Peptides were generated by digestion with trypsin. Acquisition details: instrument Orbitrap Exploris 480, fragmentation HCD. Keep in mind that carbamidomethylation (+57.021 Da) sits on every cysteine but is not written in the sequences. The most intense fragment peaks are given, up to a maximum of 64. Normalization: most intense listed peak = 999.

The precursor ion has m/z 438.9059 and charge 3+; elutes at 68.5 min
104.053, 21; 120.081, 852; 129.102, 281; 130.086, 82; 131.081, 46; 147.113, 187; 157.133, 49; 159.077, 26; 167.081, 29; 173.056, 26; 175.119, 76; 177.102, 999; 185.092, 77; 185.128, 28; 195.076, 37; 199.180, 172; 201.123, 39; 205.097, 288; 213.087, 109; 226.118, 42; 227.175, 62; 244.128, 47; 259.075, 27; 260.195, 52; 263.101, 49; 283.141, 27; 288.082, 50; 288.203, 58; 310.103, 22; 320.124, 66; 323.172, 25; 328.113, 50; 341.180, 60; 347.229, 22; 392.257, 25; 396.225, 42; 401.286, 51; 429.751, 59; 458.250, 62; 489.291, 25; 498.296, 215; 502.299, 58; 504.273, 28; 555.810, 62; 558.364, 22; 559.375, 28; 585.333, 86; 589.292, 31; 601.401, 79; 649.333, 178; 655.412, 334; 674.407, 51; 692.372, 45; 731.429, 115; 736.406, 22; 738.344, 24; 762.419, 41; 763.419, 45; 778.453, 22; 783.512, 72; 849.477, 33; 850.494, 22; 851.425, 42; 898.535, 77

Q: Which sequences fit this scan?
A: GFDPDKPANLLK (0.99)

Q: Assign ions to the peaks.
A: 177.102 [a2]; 120.081 [imm. F]; 655.412 [y6]; 205.097 [b2]; 129.102 [y1-H2O]; 498.296 [y9 2+]; 147.113 [y1]; 199.180 [int. LL-CO]; 213.087 [int. DP]; 130.086 [y1-NH3]; 185.092 [int. DP-CO]; 898.535 [y8]; 783.512 [y7]; 320.124 [b3]; 227.175 [int. LL]; 555.810 [y10 2+]; 341.180 [int. PDK]; 260.195 [y2]; 328.113 [int. DPD]; 263.101 [int. FD]; 244.128 [int. DK]; 396.225 [int. PANL]; 283.141 [int. PAN]; 392.257 [y7 2+]; 489.291 [y9-H2O 2+]; 558.364 [y5]

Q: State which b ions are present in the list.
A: b2 and b3.

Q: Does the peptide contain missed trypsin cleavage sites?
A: None.